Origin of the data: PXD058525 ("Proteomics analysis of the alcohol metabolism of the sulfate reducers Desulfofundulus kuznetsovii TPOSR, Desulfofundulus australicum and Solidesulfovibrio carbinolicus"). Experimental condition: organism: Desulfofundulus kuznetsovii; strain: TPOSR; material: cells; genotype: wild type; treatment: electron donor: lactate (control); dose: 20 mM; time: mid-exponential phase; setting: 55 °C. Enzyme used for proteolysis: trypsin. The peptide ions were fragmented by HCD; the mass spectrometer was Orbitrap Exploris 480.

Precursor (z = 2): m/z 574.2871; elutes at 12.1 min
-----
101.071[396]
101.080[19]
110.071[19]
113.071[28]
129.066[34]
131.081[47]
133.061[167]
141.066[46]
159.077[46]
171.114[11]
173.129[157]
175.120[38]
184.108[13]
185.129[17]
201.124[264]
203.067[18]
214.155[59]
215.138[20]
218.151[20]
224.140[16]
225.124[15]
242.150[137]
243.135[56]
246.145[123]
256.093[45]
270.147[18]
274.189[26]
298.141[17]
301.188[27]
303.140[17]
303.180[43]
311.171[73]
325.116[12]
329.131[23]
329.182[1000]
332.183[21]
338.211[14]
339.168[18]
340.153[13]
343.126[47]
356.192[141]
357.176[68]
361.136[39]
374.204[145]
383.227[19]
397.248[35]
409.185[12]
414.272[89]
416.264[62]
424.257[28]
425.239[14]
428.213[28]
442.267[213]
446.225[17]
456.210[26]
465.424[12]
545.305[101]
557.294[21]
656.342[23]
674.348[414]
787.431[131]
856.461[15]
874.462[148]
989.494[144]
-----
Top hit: GTDSIEEIQR
Match probability: 99%
Other candidates: none
Modifications: none; Elemental formula: C46H78N14O20; Error: +6.9 ppm; Matched intensity: 35%; Cleavages seen: 8 of 9; Order taken from the database: G1-T2
Peak annotations:
-----
101.071[396] "immonium Q"
101.080[19] "?"
110.071[19] "?"
113.071[28] "?"
129.066[34] "?"
131.081[47] "a2"
133.061[167] "?"
141.066[46] "b2-H2O"
159.077[46] "b2"
171.114[11] "?"
173.129[157] "?"
175.120[38] "y1"
184.108[13] "?"
185.129[17] "?"
201.124[264] "?"
203.067[18] "?"
214.155[59] "?"
215.138[20] "?"
218.151[20] "?"
224.140[16] "?"
225.124[15] "?"
242.150[137] "?"
243.135[56] "?"
246.145[123] "?"
256.093[45] "b3-H2O"
270.147[18] "?"
274.189[26] "?"
298.141[17] "?"
301.188[27] "?"
303.140[17] "?"
303.180[43] "y2"
311.171[73] "?"
325.116[12] "?"
329.131[23] "?"
329.182[1000] "?"
332.183[21] "?"
338.211[14] "?"
339.168[18] "?"
340.153[13] "?"
343.126[47] "b4-H2O"
356.192[141] "?"
357.176[68] "?"
361.136[39] "b4"
374.204[145] "?"
383.227[19] "?"
397.248[35] "?"
409.185[12] "?"
414.272[89] "?"
416.264[62] "y3"
424.257[28] "?"
425.239[14] "?"
428.213[28] "?"
442.267[213] "?"
446.225[17] "?"
456.210[26] "b5-H2O"
465.424[12] "?"
545.305[101] "y4"
557.294[21] "?"
656.342[23] "y5-H2O"
674.348[414] "y5"
787.431[131] "y6"
856.461[15] "y7-H2O"
874.462[148] "y7"
989.494[144] "y8"
-----